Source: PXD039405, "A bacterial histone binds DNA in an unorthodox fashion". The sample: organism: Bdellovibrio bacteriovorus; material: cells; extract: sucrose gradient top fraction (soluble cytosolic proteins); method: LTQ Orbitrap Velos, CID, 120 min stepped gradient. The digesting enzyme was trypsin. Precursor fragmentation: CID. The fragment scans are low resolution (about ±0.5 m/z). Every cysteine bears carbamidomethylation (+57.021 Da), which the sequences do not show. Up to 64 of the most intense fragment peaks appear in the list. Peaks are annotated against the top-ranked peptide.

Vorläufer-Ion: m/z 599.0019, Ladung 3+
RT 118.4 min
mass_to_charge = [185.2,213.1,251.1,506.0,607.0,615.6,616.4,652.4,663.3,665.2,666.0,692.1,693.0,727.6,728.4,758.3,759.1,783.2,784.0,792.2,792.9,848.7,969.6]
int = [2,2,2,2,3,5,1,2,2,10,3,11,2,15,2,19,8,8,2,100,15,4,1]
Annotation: y6 = 652.4 | y9 = 969.6 | y11(2+) = 607.0 | y12(2+) = 663.3 | y13(2+) = 692.1 | y14(2+) = 727.6 | y15(2+) = 792.2 | y16(2+) = 848.7 | b2 = 213.1 | y15-H2O(2+) = 783.2 | a2 = 185.2
Proposed peptide: VIEAGLGWGFLPAHSIK
Certainty: 99%
Theoretical neutral mass: 1793.9828 Da
Precursor error: +0.6 ppm
Intensity explained: 68%
Bond coverage: 8 of 16
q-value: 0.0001